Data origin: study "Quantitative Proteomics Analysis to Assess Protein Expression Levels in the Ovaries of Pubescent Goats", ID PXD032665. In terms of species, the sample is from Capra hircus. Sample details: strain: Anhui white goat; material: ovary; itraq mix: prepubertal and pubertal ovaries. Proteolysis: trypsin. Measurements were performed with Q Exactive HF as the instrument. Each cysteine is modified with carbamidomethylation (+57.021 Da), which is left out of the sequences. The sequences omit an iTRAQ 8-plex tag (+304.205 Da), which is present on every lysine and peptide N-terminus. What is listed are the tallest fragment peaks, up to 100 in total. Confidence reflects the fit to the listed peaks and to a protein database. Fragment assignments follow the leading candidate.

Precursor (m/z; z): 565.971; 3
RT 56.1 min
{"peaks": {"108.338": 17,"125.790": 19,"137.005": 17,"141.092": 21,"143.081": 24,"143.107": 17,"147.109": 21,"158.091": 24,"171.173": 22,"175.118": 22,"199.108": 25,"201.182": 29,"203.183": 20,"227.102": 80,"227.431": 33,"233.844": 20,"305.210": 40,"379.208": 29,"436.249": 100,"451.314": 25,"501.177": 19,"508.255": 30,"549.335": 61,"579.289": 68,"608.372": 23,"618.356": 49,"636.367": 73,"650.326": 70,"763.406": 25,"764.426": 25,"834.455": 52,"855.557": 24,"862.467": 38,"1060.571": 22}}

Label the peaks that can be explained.
175.118: y1 +R, 379.208: y3 +FG, 508.255: y4 +E, 579.289: y5 +A, 650.326: y6 +A, 763.406: y7 +L, 834.455: y8 +A, 436.249: b1 +M, 549.335: b2 +L, 636.367: b3 +S, 862.467: b5 +PE, 158.091: y1-NH3, 618.356: b3-H2O, 608.372: a3, 143.081: int(AA), 199.108: int(PE-CO), 227.102: int(PE), 305.210: whole tag

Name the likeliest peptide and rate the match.
MLSPEALAAEFGR
Posterior probability: 99%

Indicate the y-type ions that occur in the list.
y1, y3, y4, y5, y6, y7 and y8.

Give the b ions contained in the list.
b1, b2, b3 and b5.

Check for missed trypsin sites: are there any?
No, none.